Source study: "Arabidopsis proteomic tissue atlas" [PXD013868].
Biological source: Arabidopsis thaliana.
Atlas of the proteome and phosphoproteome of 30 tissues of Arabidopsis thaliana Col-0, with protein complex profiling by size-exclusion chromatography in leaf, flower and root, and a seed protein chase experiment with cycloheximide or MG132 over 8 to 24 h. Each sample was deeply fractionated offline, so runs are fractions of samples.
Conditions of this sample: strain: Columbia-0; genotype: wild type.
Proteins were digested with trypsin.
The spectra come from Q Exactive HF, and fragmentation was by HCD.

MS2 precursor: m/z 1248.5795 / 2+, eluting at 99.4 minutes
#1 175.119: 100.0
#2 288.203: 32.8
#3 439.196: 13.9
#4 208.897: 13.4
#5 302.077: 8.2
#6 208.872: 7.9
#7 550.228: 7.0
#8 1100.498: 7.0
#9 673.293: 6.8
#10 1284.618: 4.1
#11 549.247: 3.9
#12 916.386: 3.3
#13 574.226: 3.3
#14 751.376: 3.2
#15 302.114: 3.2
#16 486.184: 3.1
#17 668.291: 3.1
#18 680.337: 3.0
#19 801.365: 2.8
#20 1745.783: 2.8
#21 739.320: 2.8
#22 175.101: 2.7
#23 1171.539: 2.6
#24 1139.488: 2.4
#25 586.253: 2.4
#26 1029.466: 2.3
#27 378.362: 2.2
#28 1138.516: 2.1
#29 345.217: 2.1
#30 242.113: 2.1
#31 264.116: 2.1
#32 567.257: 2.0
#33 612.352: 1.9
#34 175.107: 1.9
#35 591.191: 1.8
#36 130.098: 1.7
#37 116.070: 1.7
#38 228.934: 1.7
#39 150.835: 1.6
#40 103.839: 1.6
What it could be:
- DTHGYVGADLAALC[+57.0215]TEAALQC[+47.9847]IR (90%)
PTMs: carbamidomethylation on C14 and trioxidation on C21 | Calculated mass: 2495.1421 Da | Precursor error: +1.0 ppm | Cleavages seen: 13 of 22 | Neutral mass: 2495.144 Da | Order not fixed by the main ion series: D1-Y5, G7-D9, C14-A17
Fragment ions: 175.119 [y1]; 288.203 [y2]; 439.196 [y3]; 567.257 [y4]; 680.337 [y5]; 751.376 [y6]; 574.226 [b5]; 673.293 [b6]; 916.386 [b9]; 1029.466 [b10]; 1100.498 [b11]; 1171.539 [b12]; 1284.618 [b13]; 1745.783 [b17]; 549.247 [y4-H2O]; 550.228 [y4-NH3]